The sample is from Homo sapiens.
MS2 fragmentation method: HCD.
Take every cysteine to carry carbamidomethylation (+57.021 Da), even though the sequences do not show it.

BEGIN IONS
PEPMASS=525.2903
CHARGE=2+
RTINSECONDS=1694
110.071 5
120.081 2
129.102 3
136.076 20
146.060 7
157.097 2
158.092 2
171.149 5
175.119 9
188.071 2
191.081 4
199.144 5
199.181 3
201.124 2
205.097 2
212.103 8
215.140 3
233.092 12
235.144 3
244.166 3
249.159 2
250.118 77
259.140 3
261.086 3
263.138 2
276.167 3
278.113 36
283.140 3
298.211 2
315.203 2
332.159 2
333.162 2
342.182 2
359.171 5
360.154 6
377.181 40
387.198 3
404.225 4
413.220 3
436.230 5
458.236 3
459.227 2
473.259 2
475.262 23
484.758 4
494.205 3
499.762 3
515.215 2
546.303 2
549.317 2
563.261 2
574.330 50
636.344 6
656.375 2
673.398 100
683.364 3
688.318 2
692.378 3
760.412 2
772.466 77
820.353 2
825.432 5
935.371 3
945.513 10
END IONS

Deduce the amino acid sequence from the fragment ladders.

The precursor sits at m/z 525.2903 with charge 2+, so the neutral mass is 1048.566 Da.

y series, C-terminal residue first, counted from water plus a proton (19.018):
y1 175.119: +156.101 = R
y2 276.167: +101.048 = T
y3 404.225: +128.058 = Q
y4 475.262: +71.037 = A
y5 574.330: +99.068 = V
y6 673.398: +99.068 = V
y7 772.466: +99.068 = V
Step from the final y ion to the whole peptide (MH+): 277.11 = a gap, perhaps N + Y

In the b series, reading runs from the N-terminus and begins at a proton (1.007):
b2 278.113: +277.106 = a gap, perhaps N + Y
b3 377.181: +99.068 = V

These singly charged ions give only part of the sequence: <gap 277.106>VVVAQTR.

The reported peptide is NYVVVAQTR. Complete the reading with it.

Gap 277.106 -> NY (277.106)
The whole peptide comes to 1048.567 Da, against 1048.566 measured.

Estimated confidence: 99%
Peaks accounted for:
136.08 immonium Y
158.09 y1-NH3+
171.15 int(VV-CO)
175.12 y1+
199.14 int(VV)
235.14 int(YV-CO)
250.12 a2+
259.14 y2-NH3+
261.09 b2-NH3+
263.14 int(YV)
276.17 y2+
278.11 b2+
298.21 int(VVV)
359.17 b3-H2O+
360.15 b3-NH3+
377.18 b3+
387.20 y3-NH3+
404.23 y3+
458.24 b4-H2O+
459.23 b4-NH3+
475.26 y4+
574.33 y5+
656.38 y6-NH3+
673.40 y6+
772.47 y7+